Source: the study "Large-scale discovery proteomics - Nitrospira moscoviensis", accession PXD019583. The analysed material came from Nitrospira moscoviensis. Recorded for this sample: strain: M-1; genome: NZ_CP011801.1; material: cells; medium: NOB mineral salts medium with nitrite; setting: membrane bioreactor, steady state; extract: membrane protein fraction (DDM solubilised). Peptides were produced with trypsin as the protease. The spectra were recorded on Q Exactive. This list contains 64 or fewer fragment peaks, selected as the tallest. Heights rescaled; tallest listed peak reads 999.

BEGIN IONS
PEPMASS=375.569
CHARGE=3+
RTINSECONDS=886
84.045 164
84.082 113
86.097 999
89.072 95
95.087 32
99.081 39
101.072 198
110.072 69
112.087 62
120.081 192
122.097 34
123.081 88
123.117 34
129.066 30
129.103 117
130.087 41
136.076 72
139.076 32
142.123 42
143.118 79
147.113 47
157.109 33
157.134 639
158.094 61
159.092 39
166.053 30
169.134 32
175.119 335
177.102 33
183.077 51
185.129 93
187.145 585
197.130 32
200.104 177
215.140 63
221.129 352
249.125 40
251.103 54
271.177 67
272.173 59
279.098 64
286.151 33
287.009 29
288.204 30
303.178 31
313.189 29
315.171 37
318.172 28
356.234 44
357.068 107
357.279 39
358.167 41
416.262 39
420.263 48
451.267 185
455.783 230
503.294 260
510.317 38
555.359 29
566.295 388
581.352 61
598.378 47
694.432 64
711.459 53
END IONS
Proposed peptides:
#1 TLAQLAVRPR | 99%
Elemental formula: C49H89N17O13
Share of listed intensity explained: 44%
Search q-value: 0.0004
Protein match: Putative Glutathione-regulated potassium-efflux system (NITMOv2_4520, A0A0K2GJ47)
Location: 607-616
Species: Nitrospira moscoviensis
Residues whose order the peaks leave open: T1-L2, A6-R8
Ions assigned:
- 86.097: L/I immonium
- 187.145: a2
- 175.119: y1
- 455.783: y8^2+
- 101.072: Q immonium
- 84.045: Q-17 immonium
- 694.432: y6-17
- 215.140: b2
- 112.087: R-17 immonium
- 581.352: y5-17
- 158.094: y1-17
- 272.173: y2
- 711.459: y6
- 420.263: y7^2+
- 598.378: y5
- 356.234: y6^2+
- 510.317: y4-17
- 157.109: y1-18
- 197.130: b2-18
- 313.189: internal LAQ